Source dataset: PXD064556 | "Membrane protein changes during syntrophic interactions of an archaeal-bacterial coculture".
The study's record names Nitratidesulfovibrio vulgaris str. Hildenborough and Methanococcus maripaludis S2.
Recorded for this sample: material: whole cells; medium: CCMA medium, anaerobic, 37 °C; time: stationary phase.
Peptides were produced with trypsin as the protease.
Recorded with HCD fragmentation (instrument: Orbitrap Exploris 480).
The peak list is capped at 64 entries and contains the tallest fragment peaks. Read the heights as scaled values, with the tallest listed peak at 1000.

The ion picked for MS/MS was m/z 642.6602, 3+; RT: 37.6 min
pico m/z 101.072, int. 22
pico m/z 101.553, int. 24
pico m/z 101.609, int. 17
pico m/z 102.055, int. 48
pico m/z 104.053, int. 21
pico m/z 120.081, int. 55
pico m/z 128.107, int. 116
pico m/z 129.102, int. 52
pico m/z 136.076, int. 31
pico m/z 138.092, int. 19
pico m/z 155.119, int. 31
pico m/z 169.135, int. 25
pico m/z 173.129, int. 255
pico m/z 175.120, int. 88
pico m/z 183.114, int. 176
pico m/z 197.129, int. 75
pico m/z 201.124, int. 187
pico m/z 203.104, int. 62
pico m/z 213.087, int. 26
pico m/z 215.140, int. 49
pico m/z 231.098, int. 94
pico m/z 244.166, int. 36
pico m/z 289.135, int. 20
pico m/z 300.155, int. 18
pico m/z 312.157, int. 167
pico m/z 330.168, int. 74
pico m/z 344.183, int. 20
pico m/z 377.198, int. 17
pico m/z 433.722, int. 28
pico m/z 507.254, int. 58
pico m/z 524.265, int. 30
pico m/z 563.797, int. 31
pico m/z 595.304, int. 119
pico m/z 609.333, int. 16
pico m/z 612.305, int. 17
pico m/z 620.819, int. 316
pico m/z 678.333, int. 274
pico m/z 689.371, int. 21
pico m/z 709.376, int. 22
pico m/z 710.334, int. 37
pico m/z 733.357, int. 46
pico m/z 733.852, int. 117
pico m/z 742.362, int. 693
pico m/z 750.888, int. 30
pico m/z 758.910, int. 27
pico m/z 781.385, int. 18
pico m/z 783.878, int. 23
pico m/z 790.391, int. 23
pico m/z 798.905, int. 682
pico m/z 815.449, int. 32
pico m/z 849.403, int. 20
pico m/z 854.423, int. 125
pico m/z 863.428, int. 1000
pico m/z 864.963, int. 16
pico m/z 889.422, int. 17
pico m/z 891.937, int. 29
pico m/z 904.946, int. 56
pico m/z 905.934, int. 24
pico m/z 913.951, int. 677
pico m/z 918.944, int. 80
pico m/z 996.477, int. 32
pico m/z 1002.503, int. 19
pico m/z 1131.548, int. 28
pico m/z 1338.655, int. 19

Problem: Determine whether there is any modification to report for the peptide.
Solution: No, nothing to report.

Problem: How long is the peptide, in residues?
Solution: Peptide length = 16 residues.

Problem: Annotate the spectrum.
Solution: 175.12 is y1 +R; 377.20 is y3 +AM; 524.27 is y4 +F; 595.30 is y5 +A; 710.33 is y6 +D; 433.72 is y7^2 +R; 507.25 is y8^2 +F; 563.80 is y9^2 +L; 620.82 is y10^2 +N; 678.33 is y11^2 +D; 742.36 is y12^2 +Q; 798.91 is y13^2 +I; 863.43 is y14^2 +E; 913.95 is y15^2 +T; 201.12 is b2 +VT; 330.17 is b3 +E; 289.14 is y2-17; 849.40 is y7-17; 996.48 is y8-17; 612.31 is y10-17^2; 733.36 is y12-18^2; 733.85 is y12-17^2; 790.39 is y13-17^2; 854.42 is y14-18^2; 904.95 is y15-18^2; 183.11 is b2-18; 312.16 is b3-18; 173.13 is a2; 203.10 is internal-TE-28; 213.09 is internal-TE-18; 231.10 is internal-TE; 344.18 is internal-TEI; 101.07 is Q immonium; 102.06 is E immonium; 104.05 is M immonium; 120.08 is F immonium

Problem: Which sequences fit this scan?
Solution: VTEIQDNLFRDAFAMR (very strong)

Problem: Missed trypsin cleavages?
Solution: 1 altogether: after R10.

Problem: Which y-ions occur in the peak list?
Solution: y1, y3, y4, y5, y6, y7, y8, y9, y10, y11, y12, y13, y14 and y15.